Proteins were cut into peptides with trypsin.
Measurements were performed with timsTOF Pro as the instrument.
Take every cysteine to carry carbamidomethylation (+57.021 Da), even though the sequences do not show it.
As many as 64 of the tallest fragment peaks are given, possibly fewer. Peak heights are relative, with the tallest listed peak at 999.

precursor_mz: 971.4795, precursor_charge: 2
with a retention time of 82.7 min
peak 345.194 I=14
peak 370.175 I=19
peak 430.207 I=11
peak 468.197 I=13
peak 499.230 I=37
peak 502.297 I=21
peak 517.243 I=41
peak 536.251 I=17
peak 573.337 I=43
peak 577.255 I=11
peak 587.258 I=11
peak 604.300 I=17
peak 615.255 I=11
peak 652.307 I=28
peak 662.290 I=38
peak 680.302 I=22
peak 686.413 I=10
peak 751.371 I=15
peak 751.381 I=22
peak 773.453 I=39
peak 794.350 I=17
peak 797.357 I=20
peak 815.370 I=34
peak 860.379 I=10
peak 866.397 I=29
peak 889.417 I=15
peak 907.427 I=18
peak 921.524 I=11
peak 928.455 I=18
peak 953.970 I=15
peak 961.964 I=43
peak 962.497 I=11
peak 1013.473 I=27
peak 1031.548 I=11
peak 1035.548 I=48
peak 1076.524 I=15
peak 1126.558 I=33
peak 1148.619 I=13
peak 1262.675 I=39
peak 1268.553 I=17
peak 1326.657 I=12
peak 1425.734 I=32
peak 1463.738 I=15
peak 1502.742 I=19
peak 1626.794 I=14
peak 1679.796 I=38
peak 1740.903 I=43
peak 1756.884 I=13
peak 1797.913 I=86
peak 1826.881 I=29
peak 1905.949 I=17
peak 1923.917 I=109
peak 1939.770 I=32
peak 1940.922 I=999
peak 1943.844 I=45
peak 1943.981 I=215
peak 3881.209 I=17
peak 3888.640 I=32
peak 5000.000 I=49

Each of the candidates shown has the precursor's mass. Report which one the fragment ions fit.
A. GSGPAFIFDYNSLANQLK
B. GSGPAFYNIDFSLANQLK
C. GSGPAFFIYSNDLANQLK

GSGPAFYNIDFSLANQLK, option B. Looking at matched b and y ions, we get 9 for A, 15 for B and 8 for C.

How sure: 0.90
Interpreted peaks:
| m/z | ion |
|---|---|
| 370.175 | b(5) |
| 499.230 | b(6)-H2O |
| 502.297 | y(4) |
| 517.243 | b(6) |
| 573.337 | y(5) |
| 652.307 | a(7) |
| 662.290 | b(7)-H2O |
| 680.302 | b(7) |
| 686.413 | y(6) |
| 773.453 | y(7) |
| 794.350 | b(8) |
| 889.417 | b(9)-H2O |
| 907.427 | b(9) |
| 962.497 | precursor-H2O++ |
| 1035.548 | y(9) |
| 1148.619 | y(10) |
| 1262.675 | y(11) |
| 1425.734 | y(12) |
| 1626.794 | y(14)-NH3 |
| 1740.903 | y(15) |
| 1797.913 | y(16) |